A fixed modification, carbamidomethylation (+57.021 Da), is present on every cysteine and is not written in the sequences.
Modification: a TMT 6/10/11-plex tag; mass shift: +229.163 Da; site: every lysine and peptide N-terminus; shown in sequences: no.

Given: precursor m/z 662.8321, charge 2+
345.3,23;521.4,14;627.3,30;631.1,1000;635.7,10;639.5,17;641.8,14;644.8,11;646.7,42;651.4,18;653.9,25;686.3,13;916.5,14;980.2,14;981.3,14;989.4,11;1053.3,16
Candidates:
  DM[Oxidation]FPGPYPR: 0.90
Molecular formula: C58[13C]4H90N13[15N]O16S
Theoretical neutral mass: 1323.6484 Da
Backbone bonds with an ion: 1 of 8
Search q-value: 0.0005
Protein's organism: Homo sapiens
Observed mass: 1323.650 Da
Stretches of unproven order: M2-R9
Annotated peaks:
345.3: b1
653.9: prec-H2O++

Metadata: Species of origin: Homo sapiens. Experimental condition: run type: fraction series; material: hiPSC-derived pancreatic endocrine cells and adult pancreatic islets (mixed in TMT pool); extract: basic pH reversed-phase peptide fraction. Protein digestion was performed with trypsin. Run on Orbitrap Fusion, fragmented with CID. Expect fragment mass errors of up to 0.5 m/z.